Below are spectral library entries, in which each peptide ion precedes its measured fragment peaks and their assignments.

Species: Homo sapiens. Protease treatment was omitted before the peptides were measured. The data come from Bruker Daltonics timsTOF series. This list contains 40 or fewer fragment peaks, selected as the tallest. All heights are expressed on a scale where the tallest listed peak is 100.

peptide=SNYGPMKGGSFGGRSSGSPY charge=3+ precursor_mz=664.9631
279.130 [13] y2
490.215 [1] b10++
561.249 [1]
566.583 [1]
658.283 [1]
672.313 [2] y14++
675.807 [1]
691.346 [1]
698.819 [1] b14++
729.272 [2]
736.322 [1] y7-NH3
742.839 [2]
778.349 [2] b7
810.371 [1] y8
814.365 [2] b17++
840.368 [2]
844.376 [2]
858.382 [2]
867.388 [8] y9
887.389 [2] y18-H2O++
896.910 [4]
962.406 [1] b10-NH3
979.417 [3] b10
1014.480 [1] y10
1495.662 [4]
1514.685 [5]
1571.707 [8] y16
1592.687 [1]
1609.707 [2] b17-H2O
1610.710 [2] b17-NH3
1628.740 [29] y17
1637.727 [2]
1696.729 [24] b18-H2O
1714.754 [100] b18
1775.776 [1]
1791.809 [16] y18
1897.748 [2]
1939.853 [1]
1958.855 [2]
1974.860 [11]
P(correct): 0.99

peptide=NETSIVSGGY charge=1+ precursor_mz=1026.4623
244.085 [7] b2
345.136 [13] b3
383.153 [9] y4
396.147 [12]
414.158 [42]
432.166 [20] b4
445.166 [7]
482.219 [18] y5
499.246 [14]
509.228 [13]
517.258 [14] a5
527.240 [100] b5-H2O
530.265 [12]
540.208 [8]
545.258 [49] b5
581.286 [13]
595.302 [7] y6
596.288 [11]
609.280 [12]
616.320 [11] a6
626.310 [32] b6-H2O
627.295 [17] b6-NH3
631.259 [9]
644.317 [68] b6
653.291 [9]
655.271 [7]
682.332 [11] y7
696.318 [11]
703.354 [7] a7
713.344 [13] b7-H2O
714.321 [23] b7-NH3
731.348 [19] b7
770.362 [10] b8-H2O
783.383 [16] y8
788.376 [8] b8
827.383 [6] b9-H2O
845.387 [12] b9
847.366 [8]
948.414 [7]
1008.463 [14] p-H2O
P(correct): 0.99